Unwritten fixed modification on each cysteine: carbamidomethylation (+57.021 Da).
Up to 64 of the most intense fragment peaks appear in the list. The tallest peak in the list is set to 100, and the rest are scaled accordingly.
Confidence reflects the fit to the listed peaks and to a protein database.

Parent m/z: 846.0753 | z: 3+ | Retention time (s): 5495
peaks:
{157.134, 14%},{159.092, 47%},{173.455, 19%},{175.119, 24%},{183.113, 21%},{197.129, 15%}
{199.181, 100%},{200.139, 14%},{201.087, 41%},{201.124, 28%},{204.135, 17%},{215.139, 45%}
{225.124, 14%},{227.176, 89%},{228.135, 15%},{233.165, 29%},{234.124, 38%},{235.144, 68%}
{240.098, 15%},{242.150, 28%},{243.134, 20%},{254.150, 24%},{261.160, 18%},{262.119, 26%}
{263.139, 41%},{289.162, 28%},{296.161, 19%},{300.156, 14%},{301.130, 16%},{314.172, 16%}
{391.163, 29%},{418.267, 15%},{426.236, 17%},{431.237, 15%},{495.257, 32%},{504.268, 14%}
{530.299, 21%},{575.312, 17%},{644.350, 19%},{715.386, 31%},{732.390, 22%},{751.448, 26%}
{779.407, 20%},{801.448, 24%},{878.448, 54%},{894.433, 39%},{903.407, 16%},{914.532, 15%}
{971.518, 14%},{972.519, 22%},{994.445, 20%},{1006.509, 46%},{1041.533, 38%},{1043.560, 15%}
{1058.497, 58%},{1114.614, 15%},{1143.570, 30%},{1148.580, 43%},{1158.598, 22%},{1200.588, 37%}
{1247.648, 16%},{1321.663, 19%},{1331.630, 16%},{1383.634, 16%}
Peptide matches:
1) ILLQQAFDEM(ox)MGHQYANVQQR (prob. 95%)
2) ILLQQAFDEMM(ox)GHQYANVQQR (prob. 5%)
These differ only in where the modification sits.
Formula: C109H170N32O34S2
Calculated monoisotopic mass: 2535.1999 Da
Explained intensity: 28%
Source protein: Autotransporter beta-domain protein (HMPREF0397_1283, D5RDJ8)
Position in protein: 2043-2063
Observed mass: 2535.204 Da
Residues the ladder does not order: L3-M10, N17-V18
Interpreted peaks under the best match: y1+ = 175.119, y3+ = 431.237, y5+ = 644.350, y6+ = 715.386, y7+ = 878.448, y8+ = 1006.509, y9+ = 1143.570, y10+ = 1200.588, y11+ = 1331.630, b2+ = 227.176, b9-NH3+ = 1041.533, a2+ = 199.181

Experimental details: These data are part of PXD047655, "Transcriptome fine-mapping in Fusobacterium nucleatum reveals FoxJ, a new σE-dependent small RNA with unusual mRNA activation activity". The sample derives from Fusobacterium nucleatum subsp. nucleatum ATCC 23726. The digesting enzyme was trypsin. The fragmentation method was HCD, and the measurements were made on Orbitrap Fusion.